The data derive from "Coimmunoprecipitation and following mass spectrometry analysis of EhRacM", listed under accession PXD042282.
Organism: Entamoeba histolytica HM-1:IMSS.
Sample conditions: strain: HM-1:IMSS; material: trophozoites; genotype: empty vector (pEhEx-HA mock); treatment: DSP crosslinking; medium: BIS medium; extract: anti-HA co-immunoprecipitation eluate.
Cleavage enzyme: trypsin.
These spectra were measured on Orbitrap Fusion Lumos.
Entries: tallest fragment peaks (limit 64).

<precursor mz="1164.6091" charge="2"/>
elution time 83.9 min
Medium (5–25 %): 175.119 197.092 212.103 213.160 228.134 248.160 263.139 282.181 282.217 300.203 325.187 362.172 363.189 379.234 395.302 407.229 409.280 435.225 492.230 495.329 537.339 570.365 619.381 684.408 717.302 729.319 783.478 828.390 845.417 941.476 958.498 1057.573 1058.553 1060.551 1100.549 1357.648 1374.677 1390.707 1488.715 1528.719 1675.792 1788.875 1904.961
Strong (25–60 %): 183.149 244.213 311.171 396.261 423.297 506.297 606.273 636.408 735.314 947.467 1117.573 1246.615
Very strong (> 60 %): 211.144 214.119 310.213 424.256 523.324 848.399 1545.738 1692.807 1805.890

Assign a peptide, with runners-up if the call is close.
VNPLVIFGNQEGLVLENEDTK
Certainty: 0.99
Not ruled out: none found

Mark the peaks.
310.21 -> int. PLV | 424.26 -> b4 | 1692.81 -> y15 | 1545.74 -> y14 | 211.14 -> int. PL | 848.40 -> y7 | 1805.89 -> y16 | 523.32 -> b5 | 214.12 -> b2 | 1117.57 -> y10 | 606.27 -> y5 | 735.31 -> y6 | 183.15 -> int. PL-CO | 311.17 -> b3 | 947.47 -> y8 | 396.26 -> a4 | 1246.62 -> y11 | 506.30 -> b5-NH3 | 423.30 -> int. PLVI | 636.41 -> b6 | 325.19 -> int. NPL | 407.23 -> b4-NH3 | 248.16 -> y2 | 1488.72 -> y13 | 1904.96 -> y17 | 1675.79 -> y15-NH3 | 619.38 -> b6-NH3 | 1788.88 -> y16-NH3 | 1528.72 -> y14-NH3 | 1374.68 -> y12 | 363.19 -> y3 | 212.10 -> int. NP | 1357.65 -> y12-NH3 | 492.23 -> y4 | 1060.55 -> y9 | 495.33 -> a5 | 570.37 -> int. PLVIF | 213.16 -> int. LV | 717.30 -> y6-H2O | 783.48 -> b7 | 1100.55 -> y10-NH3 | 197.09 -> b2-NH3